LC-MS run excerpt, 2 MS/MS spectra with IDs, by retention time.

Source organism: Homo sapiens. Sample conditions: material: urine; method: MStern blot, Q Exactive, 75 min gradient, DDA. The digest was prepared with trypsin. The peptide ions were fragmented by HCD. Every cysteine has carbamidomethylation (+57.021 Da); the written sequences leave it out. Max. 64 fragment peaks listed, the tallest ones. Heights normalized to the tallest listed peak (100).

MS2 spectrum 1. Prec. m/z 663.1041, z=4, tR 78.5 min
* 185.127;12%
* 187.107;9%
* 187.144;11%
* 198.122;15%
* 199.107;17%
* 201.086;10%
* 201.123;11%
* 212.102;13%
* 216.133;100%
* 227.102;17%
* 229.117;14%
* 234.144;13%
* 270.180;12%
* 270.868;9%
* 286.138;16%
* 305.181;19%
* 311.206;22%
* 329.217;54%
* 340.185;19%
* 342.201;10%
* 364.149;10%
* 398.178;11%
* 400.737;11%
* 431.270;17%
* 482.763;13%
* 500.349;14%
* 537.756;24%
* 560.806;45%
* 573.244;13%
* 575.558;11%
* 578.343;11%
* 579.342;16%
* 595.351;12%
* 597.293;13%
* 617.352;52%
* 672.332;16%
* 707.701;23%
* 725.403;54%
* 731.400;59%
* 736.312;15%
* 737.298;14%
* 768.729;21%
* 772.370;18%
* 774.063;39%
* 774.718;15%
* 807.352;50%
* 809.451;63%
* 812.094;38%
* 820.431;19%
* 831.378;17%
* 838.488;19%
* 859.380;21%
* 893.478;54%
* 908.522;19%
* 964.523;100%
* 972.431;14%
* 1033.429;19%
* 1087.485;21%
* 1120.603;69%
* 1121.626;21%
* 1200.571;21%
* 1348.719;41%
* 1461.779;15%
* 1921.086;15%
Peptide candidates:
1) SKIAEYMNHLIDIGVAGFRIDASK with an M+1 precursor, probability 90%
Modifications: none; Chemical formula: C118H190N32O35S
Peak labels:
* 185.127;12% [internal-IA]
* 187.107;9% [?]
* 187.144;11% [?]
* 198.122;15% [b2-H2O]
* 199.107;17% [b2-NH3]
* 201.086;10% [internal-AE]
* 201.123;11% [internal-ID-CO]
* 212.102;13% [?]
* 216.133;100% [b2]
* 227.102;17% [?]
* 229.117;14% [internal-ID]
* 234.144;13% [y2]
* 270.180;12% [internal-IGV]
* 270.868;9% [?]
* 286.138;16% [internal-DIG]
* 305.181;19% [y3]
* 311.206;22% [b3-H2O]
* 329.217;54% [b3]
* 340.185;19% [?]
* 342.201;10% [internal-LID]
* 364.149;10% [internal-AEY]
* 398.178;11% [?]
* 400.737;11% [?]
* 431.270;17% [?]
* 482.763;13% [y9++]
* 500.349;14% [?]
* 537.756;24% [b9++]
* 560.806;45% [y11++]
* 573.244;13% [?]
* 575.558;11% [?]
* 578.343;11% [?]
* 579.342;16% [?]
* 595.351;12% [?]
* 597.293;13% [?]
* 617.352;52% [y12++]
* 672.332;16% [?]
* 707.701;23% [?]
* 725.403;54% [?]
* 731.400;59% [y14++]
* 736.312;15% [?]
* 737.298;14% [?]
* 768.729;21% [?]
* 772.370;18% [?]
* 774.063;39% [y21+++]
* 774.718;15% [?]
* 807.352;50% [?]
* 809.451;63% [?]
* 812.094;38% [?]
* 820.431;19% [?]
* 831.378;17% [?]
* 838.488;19% [?]
* 859.380;21% [?]
* 893.478;54% [y8]
* 908.522;19% [?]
* 964.523;100% [y9]
* 972.431;14% [?]
* 1033.429;19% [?]
* 1087.485;21% [?]
* 1120.603;69% [y11]
* 1121.626;21% [?]
* 1200.571;21% [?]
* 1348.719;41% [y13]
* 1461.779;15% [y14]
* 1921.086;15% [?]

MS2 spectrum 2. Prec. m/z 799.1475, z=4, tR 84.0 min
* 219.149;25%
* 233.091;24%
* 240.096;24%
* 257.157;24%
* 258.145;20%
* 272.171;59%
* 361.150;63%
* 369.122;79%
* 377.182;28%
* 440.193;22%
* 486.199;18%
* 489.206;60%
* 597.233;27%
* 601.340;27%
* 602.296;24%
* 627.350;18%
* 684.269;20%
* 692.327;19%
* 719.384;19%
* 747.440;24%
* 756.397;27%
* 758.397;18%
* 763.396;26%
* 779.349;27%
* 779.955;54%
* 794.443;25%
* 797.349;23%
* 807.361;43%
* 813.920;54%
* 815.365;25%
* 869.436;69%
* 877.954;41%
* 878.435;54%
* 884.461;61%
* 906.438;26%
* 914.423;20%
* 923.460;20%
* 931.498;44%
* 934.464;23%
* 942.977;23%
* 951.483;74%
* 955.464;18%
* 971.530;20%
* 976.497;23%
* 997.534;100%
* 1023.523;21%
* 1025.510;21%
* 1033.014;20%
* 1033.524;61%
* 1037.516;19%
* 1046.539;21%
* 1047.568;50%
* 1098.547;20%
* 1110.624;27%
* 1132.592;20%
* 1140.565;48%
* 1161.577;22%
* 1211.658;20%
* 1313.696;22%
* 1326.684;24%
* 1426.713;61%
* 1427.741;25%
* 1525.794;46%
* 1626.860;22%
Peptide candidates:
1) EPCVESLVSQYFQTVTDYGKDLMEKVK, probability 90%
Modifications: only the fixed ones; Chemical formula: C141H221N33O47S2; From protein: Apolipoprotein A-II (APOA2, P02652); Protein's organism: Homo sapiens
Peak labels:
* 219.149;25% [?]
* 233.091;24% [?]
* 240.096;24% [?]
* 257.157;24% [?]
* 258.145;20% [?]
* 272.171;59% [?]
* 361.150;63% [?]
* 369.122;79% [b3-H2O]
* 377.182;28% [internal-FQT]
* 440.193;22% [?]
* 486.199;18% [b4]
* 489.206;60% [?]
* 597.233;27% [b5-H2O]
* 601.340;27% [?]
* 602.296;24% [?]
* 627.350;18% [?]
* 684.269;20% [b6-H2O]
* 692.327;19% [?]
* 719.384;19% [?]
* 747.440;24% [y6]
* 756.397;27% [?]
* 758.397;18% [?]
* 763.396;26% [y13++]
* 779.349;27% [?]
* 779.955;54% [?]
* 794.443;25% [?]
* 797.349;23% [b7-H2O]
* 807.361;43% [?]
* 813.920;54% [y14++]
* 815.365;25% [b7]
* 869.436;69% [y15-NH3++]
* 877.954;41% [y15++]
* 878.435;54% [?]
* 884.461;61% [?]
* 906.438;26% [?]
* 914.423;20% [b8]
* 923.460;20% [?]
* 931.498;44% [?]
* 934.464;23% [?]
* 942.977;23% [y16-NH3++]
* 951.483;74% [y16++]
* 955.464;18% [?]
* 971.530;20% [?]
* 976.497;23% [?]
* 997.534;100% [?]
* 1023.523;21% [?]
* 1025.510;21% [?]
* 1033.014;20% [y17++]
* 1033.524;61% [?]
* 1037.516;19% [?]
* 1046.539;21% [?]
* 1047.568;50% [y9]
* 1098.547;20% [?]
* 1110.624;27% [?]
* 1132.592;20% [?]
* 1140.565;48% [y19++]
* 1161.577;22% [?]
* 1211.658;20% [?]
* 1313.696;22% [?]
* 1326.684;24% [?]
* 1426.713;61% [y12]
* 1427.741;25% [?]
* 1525.794;46% [y13]
* 1626.860;22% [y14]